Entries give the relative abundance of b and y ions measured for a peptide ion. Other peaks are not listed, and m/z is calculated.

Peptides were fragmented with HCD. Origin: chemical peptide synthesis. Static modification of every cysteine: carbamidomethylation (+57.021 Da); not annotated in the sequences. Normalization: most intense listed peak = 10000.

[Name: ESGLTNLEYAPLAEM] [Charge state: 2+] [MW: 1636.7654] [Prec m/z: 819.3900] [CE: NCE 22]
m/z, Intensity, ion
150.058, 2351, y1
279.101, 3469, y2
350.138, 1460, y3
560.275, 10000, y5
631.312, 5376, y6
844.405, 2212, b8
1007.468, 2571, b9
1078.505, 8389, b10
1288.642, 1970, b12
1359.679, 3542, b13
$$$$

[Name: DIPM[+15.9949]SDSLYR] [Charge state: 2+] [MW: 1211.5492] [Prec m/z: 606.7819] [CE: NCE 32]
m/z, Intensity, ion
175.119, 278, y1
229.118, 246, b2
326.171, 27, b3
338.182, 156, y2
444.200, 157, y7 2+
451.266, 74, y3
492.726, 10000, y8 2+
538.298, 648, y4
549.268, 44, y9 2+
653.325, 329, y5
740.357, 2385, y6
887.393, 1086, y7
984.445, 1332, y8
$$$$

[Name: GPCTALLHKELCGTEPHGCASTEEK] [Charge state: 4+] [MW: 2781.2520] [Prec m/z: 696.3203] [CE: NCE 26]
m/z, Intensity, ion
147.113, 1959, y1
155.081, 1240, b2
276.155, 2069, y2
315.112, 2460, b3
509.717, 1511, y9 2+
554.284, 1913, b10 2+
558.243, 9106, y10 2+
559.240, 2162, y15 3+
600.281, 1285, b6
610.826, 1387, b11 2+
634.638, 1411, b17 3+
644.952, 1367, y17 3+
664.315, 1057, y6
690.639, 3130, y18 3+
690.842, 995, b12 2+
713.365, 646, b7
728.333, 1896, y19 3+
766.028, 4353, y20 3+
781.814, 2125, y14 2+
789.707, 5200, y21 3+
823.390, 10000, y22 3+
834.398, 5767, b15 2+
836.375, 2035, b23 3+
838.356, 994, y15 2+
850.424, 1882, b8
876.733, 7334, y23 3+
879.389, 1021, b24 3+
881.367, 2174, y8
902.877, 2244, y16 2+
966.925, 781, y17 2+
$$$$

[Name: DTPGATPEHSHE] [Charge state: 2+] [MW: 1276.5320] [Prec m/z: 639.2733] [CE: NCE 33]
m/z, Intensity, ion
148.060, 259, y1
217.082, 400, b2
285.119, 479, y2
368.156, 290, y6 2+
372.151, 853, y3
482.710, 682, y9 2+
509.210, 766, y4
531.236, 10000, y10 2+
735.306, 3770, y6
836.353, 1249, y7
907.390, 395, y8
964.412, 1815, y9
1061.465, 997, y10
$$$$